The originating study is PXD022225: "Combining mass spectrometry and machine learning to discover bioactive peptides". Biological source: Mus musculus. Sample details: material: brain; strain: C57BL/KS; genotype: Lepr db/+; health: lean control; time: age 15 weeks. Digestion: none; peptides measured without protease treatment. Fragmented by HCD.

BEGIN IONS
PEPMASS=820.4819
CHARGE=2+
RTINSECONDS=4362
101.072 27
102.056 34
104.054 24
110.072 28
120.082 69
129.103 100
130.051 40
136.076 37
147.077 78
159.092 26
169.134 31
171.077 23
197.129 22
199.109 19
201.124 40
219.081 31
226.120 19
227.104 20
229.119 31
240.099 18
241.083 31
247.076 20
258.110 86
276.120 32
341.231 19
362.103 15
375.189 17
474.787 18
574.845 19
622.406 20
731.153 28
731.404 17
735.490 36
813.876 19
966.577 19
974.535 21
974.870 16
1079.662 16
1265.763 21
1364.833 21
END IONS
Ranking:
#1 RIAPALISSGISVVEQ, probability 0.99
Mods: none | Elemental formula: C72H126N20O23 | Monoisotopic mass: 1638.9305 Da | Precursor error: +11.4 ppm | Matched intensity: 42% | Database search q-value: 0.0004 | Protein: Gamma-enolase (Eno2, P17183) | Protein positions: 72-87 | Species: Mus musculus | Measured neutral mass: 1638.949 Da | Residues the ladder does not order: R1-A3, P4-L6, S8-G10, S12-V13
Peak annotations:
- 147.077: y1
- 276.120: y2
- 375.189: y3
- 341.231: b3
- 622.406: b6
- 735.490: b7
- 966.577: b10
- 1079.662: b11
- 1265.763: b13
- 1364.833: b14
- 130.051: y1-NH3
- 258.110: y2-H2O
- 474.787: b10-H2O(2+)
- 574.845: b12-H2O(2+)
- 101.072: immonium Q
- 102.056: immonium E